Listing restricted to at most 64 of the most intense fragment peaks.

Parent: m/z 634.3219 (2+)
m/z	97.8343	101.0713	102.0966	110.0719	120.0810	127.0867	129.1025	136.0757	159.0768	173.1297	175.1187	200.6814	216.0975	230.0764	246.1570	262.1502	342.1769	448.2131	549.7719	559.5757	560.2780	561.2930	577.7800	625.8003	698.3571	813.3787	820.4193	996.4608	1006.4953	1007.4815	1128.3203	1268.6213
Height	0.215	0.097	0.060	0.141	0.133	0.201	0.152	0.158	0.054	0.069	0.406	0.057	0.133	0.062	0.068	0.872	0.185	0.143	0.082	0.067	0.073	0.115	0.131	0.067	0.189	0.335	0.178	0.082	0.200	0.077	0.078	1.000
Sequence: LGGNIDHIADSR
Estimated probability: 99%
Could also be: none in contention
Mods: none
Formula: C52H86N18O19
Share of listed intensity explained: 46%
Backbone bonds with an ion: 8 of 11
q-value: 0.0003
Measured neutral mass: 1266.629 Da
Peaks accounted for: 262.1502: y_2; 175.1187: y_1; 813.3787: y_7; 1006.4953: b_10; 698.3571: y_6; 342.1769: b_4; 448.2131: y_4; 110.0719: imm. H; 577.7800: y_11^2+; 561.2930: y_5

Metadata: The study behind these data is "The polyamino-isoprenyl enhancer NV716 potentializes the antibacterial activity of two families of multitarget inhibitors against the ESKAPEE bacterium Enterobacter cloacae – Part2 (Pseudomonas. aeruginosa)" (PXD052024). The sample material stems from Pseudomonas aeruginosa BWHPSA046. Target proteins of the cyclophostin/cyclipostin analog inhibitor probe CyC32yne were captured from a total lysate of Pseudomonas aeruginosa PAO1 by click-chemistry activity-based protein profiling. Probe-treated lysate was compared with a DMSO control lysate by label-free proteomics. Sample details: strain: PAO1; material: total cell lysate; extract: streptavidin enrichment of desthiobiotin-clicked proteins. For digestion, trypsin was used. The instrument in this experiment was Q Exactive Plus. Charge deconvolution was applied to those fragments whose charge was readable.